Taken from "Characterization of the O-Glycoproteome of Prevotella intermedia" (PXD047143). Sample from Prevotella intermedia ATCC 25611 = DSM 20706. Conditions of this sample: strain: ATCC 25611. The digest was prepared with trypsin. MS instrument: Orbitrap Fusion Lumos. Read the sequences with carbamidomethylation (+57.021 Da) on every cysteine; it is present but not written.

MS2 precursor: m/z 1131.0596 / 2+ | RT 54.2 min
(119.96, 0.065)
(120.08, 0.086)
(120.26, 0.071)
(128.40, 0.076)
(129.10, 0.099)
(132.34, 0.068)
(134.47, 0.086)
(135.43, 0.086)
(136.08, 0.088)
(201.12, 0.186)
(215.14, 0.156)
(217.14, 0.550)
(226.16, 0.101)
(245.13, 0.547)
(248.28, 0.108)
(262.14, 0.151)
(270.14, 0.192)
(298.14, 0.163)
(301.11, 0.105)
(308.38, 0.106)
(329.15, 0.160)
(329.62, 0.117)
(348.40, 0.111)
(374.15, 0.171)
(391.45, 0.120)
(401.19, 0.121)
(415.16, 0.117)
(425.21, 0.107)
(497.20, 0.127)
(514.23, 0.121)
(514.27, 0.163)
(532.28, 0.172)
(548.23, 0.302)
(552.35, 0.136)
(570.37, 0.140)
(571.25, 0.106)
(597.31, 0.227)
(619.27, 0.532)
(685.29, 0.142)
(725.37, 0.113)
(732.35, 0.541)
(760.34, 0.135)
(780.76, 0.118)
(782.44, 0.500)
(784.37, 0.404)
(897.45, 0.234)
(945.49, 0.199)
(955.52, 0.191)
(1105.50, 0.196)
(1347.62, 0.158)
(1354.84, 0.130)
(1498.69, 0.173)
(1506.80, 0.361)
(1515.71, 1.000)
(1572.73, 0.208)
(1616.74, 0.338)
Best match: MILSSLTPAELCNVIANGDDK (99%)
PTMs: only the fixed ones | Elemental formula: C95H161N25O34S2 | Monoisotopic mass: 2260.1079 Da | Share of listed intensity explained: 53% | Species: Prevotella intermedia | Measured neutral mass: 2260.105 Da | Residues the ladder does not order: M1-I2, L3-S5, P8-A9, E10-L11, C12-V14, N17-D19, D20-K21
Annotated peaks:
| m/z | ion |
|---|---|
| 262.14 | y2+ |
| 548.23 | y5+ |
| 619.27 | y6+ |
| 732.35 | y7+ |
| 1105.50 | y10+ |
| 1347.62 | y12+ |
| 1515.71 | y14+ |
| 1616.74 | y15+ |
| 245.13 | b2+ |
| 532.28 | b5+ |
| 129.10 | y1-H2O+ |
| 1498.69 | y14-NH3+ |
| 514.27 | b5-H2O+ |
| 217.14 | a2+ |
| 201.12 | int(LS) |
| 215.14 | int(LT) |
| 270.14 | int(TPA) |
| 298.14 | int(PAE) |
| 374.15 | int(CNV) |
| 685.29 | int(PAELCN) |
Probable co-eluting peptide: VNDANIEPVFFAYPDNPVLK, charge 2, m/z 1131.57; its peaks: b3+ 329.15, b5+ 514.23, y7+ 782.44, y13+ 1506.80